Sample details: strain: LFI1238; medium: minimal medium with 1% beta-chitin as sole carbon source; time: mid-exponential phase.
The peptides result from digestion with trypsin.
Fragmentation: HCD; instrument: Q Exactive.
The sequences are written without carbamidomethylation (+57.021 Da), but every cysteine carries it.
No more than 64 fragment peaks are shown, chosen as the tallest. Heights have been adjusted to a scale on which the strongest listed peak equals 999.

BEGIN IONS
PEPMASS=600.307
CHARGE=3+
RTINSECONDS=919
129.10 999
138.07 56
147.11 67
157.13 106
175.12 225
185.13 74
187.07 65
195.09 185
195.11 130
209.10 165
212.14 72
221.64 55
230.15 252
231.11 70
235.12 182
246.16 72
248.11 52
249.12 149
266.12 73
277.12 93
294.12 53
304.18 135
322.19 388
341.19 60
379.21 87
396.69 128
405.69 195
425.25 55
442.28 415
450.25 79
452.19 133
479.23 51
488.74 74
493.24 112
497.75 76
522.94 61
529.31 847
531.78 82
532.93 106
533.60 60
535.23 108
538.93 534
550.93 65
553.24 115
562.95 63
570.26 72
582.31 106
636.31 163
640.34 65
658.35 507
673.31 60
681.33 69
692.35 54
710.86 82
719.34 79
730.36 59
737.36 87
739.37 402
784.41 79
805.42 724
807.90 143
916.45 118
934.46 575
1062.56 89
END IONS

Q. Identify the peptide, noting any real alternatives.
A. LAHGAGETKEFESPVAR
Probability correct: 0.99

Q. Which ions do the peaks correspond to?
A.
  529.31 y_5
  805.42 y_7
  934.46 y_8
  538.93 y_15+++
  658.35 y_6
  442.28 y_4
  739.37 y_14++
  322.19 b_3
  230.15 internal-TK
  175.12 y_1
  195.09 internal-HG
  209.10 internal-AH
  636.31 b_7
  249.12 internal-EF-CO
  807.90 y_15++
  304.18 b_3-H2O
  916.45 y_8-H2O
  493.24 y_14+++
  157.13 a_2
  582.31 y_10++
  277.12 internal-EF
  1062.56 y_9
  737.36 b_8
  379.21 b_4
  710.86 y_13++
  531.78 y_9++
  450.25 b_5
  719.34 b_8-H2O
  497.75 b_10++
  185.13 b_2
  488.74 b_10-H2O++
  266.12 internal-AHG
  212.14 internal-TK-H2O
  246.16 y_2
  640.34 y_6-H2O
  187.07 internal-GE
  730.36 y_14-H2O++
  221.64 y_4++
  425.25 y_4-NH3